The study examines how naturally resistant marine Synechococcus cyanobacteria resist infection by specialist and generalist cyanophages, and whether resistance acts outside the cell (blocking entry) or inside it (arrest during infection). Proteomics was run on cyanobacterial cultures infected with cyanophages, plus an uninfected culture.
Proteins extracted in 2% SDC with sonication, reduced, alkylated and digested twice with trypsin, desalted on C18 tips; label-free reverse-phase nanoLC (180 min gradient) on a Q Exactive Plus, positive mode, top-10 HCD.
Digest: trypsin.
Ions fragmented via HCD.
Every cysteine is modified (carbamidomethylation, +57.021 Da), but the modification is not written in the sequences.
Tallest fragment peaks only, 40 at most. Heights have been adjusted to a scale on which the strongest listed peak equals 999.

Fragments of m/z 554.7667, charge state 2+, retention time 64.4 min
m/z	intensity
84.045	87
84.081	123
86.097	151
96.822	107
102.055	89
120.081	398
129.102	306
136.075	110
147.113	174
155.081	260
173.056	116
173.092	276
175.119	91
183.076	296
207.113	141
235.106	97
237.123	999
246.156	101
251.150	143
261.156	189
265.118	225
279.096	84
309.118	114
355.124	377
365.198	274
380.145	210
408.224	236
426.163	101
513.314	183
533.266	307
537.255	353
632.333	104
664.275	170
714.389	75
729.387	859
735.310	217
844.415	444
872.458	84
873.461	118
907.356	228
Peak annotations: 84.045 (Imm-E-H2O), 102.055 (Imm-E), 136.075 (Imm-Y), 175.119 (y1), 237.123 (a2), 246.156 (y2), 265.118 (b2), 279.096 (internal YD), 365.198 (y7^2), 380.145 (b3), 533.266 (y5), 632.333 (y6), 729.387 (y7), 844.415 (y8)
Candidate: TYDPVGTEAR
Confidence: very strong
Modifications: none; Molecular formula: C47H73N13O18; Calculated mass: 1107.5197 Da; Precursor mass error: -0.7 ppm; Matched intensity: 44%; Measured neutral mass: 1107.519 Da; Stretches of unproven order: T1-Y2, G6-E8